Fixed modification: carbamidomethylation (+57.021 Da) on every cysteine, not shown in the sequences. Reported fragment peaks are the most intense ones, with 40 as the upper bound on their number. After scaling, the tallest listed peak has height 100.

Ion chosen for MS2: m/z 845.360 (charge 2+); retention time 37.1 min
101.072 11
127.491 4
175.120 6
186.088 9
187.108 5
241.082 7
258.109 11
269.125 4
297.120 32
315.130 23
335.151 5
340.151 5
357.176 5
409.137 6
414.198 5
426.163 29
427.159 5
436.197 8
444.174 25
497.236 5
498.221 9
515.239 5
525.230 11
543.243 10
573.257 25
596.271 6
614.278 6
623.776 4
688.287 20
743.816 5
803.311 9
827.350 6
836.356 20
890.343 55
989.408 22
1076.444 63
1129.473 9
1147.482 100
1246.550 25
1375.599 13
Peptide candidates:
#1 EGQEVASVSDDHTCR [near certain]
Modified residues: only the fixed ones
Elemental formula: C65H104N22O29S
Backbone bonds with an ion: 12 of 14
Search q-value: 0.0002
From protein: Nucleoporin Nup37 (NUP37, A0A8V0YCU0)
Taxon: Gallus gallus
Order taken from the database: E1-Q3
Fragment annotation:
m/z 101.072: Q immonium
m/z 175.120: y1
m/z 186.088: int(GQ)
m/z 187.108: int(SV)
m/z 258.109: int(QE)
m/z 297.120: b3-18
m/z 315.130: b3
m/z 335.151: y2
m/z 357.176: int(QEV)
m/z 414.198: int(GQEV)
m/z 426.163: b4-18
m/z 436.197: y3
m/z 444.174: b4
m/z 525.230: b5-18
m/z 543.243: b5
m/z 573.257: y4
m/z 596.271: b6-18
m/z 614.278: b6
m/z 623.776: y11^2
m/z 688.287: y5
m/z 743.816: y13-17^2
m/z 803.311: y6
m/z 836.356: p-18^2
m/z 890.343: y7
m/z 989.408: y8
m/z 1076.444: y9
m/z 1129.473: y10-18
m/z 1147.482: y10
m/z 1246.550: y11
m/z 1375.599: y12

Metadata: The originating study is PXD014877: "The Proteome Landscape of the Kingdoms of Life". Conditions of this sample: organism: Gallus gallus; fraction: high-pH fraction 7. Proteins were subjected to digestion with trypsin. Fragmentation: HCD; instrument: Q Exactive.